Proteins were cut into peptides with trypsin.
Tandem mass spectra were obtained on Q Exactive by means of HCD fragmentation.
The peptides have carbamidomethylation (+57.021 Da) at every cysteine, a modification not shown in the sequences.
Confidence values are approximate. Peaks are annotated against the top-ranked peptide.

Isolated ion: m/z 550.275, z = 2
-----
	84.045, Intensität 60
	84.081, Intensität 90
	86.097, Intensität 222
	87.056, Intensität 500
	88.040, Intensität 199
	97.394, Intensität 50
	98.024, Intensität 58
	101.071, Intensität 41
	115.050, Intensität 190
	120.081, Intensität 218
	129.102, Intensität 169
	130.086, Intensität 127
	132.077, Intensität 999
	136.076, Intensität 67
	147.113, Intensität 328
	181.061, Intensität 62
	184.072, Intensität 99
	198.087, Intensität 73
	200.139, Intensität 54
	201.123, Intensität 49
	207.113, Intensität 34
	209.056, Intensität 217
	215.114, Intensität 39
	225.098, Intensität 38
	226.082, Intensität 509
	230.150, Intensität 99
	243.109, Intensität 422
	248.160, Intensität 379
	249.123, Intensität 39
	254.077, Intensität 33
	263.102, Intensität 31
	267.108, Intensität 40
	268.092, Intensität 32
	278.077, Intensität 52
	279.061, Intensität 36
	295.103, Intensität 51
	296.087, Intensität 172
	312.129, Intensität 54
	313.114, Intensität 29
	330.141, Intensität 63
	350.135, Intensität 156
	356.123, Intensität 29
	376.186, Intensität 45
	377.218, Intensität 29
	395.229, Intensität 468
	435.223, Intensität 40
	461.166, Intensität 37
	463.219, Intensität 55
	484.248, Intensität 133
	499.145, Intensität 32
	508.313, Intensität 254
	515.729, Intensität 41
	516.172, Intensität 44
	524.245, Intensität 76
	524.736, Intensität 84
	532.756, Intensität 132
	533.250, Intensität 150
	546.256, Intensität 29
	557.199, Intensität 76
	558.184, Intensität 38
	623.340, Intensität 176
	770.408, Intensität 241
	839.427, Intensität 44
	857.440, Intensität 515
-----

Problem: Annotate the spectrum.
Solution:
147.113 y1 +K
248.160 y2 +T
395.229 y3 +F
508.313 y4 +I
623.340 y5 +D
770.408 y6 +F
857.440 y7 +S
243.109 b2 +NQ
330.141 b3 +S
129.102 y1-H2O
130.086 y1-NH3
230.150 y2-H2O
377.218 y3-H2O
839.427 y7-H2O
484.248 y8-H2O++
225.098 b2-H2O
226.082 b2-NH3
312.129 b3-H2O
313.114 b3-NH3
87.056 a1
215.114 a2
249.123 int(FT)
263.102 int(FD)
350.135 int(SFD)
376.186 int(FDI)
463.219 int(SFDI)
84.045 immonium Q-NH3
84.081 immonium K-NH3
86.097 immonium L/I
88.040 immonium D
101.071 immonium Q
120.081 immonium F

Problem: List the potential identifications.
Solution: NQSFDIFTK 99%

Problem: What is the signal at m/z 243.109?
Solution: m/z 243.109 is identified as b2, representing the first 2 residues (NQ), charge 1+.

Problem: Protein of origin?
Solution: Beta/gamma crystallin 'Greek key' domain-containing protein (PLOB_00038349, A0ABN8P776), residues 131 to 139; it is shared, with other genes numbering 1.